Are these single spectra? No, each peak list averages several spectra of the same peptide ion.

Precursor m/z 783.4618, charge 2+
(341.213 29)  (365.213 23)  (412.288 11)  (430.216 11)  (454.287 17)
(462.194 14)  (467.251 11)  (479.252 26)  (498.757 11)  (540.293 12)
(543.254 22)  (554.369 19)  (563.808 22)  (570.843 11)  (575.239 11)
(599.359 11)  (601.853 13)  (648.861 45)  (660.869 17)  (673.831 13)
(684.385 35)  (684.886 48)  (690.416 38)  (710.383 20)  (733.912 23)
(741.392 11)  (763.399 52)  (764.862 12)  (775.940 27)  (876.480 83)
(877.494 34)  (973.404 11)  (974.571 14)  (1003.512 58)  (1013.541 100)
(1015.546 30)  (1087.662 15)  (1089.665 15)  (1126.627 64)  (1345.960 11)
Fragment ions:
| m/z | ion |
|---|---|
| 365.213 | y3 +FAK |
| 479.252 | y4 +N |
| 763.399 | y7 +GNI |
| 876.480 | y8 +L |
| 1013.541 | y9 +H |
| 1126.627 | y10 +L |
| 563.808 | y10^2 |
| 648.861 | y12^2 +AV |
| 684.385 | y13^2 +A |
| 733.912 | y14^2 +V |
| 341.213 | b4 |
| 690.416 | b7 +VLH |
| 974.571 | b10 +LGN |
| 1087.662 | b11 +I |
| 710.383 | b14^2 +NFA |
| 498.757 | y9-17^2 |
| 684.886 | y13^2 isotope |
| 877.494 | y8 isotope |
Best candidate: VVAAVLHLGNINFAK [99%]
PTMs: none
Theoretical neutral mass: 1564.9089 Da
Explained intensity: 65%
Order not shown by the fragments: G9-N10, F13-A14

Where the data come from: Material from Zea mays was analysed. Spectra were acquired by CID fragmentation.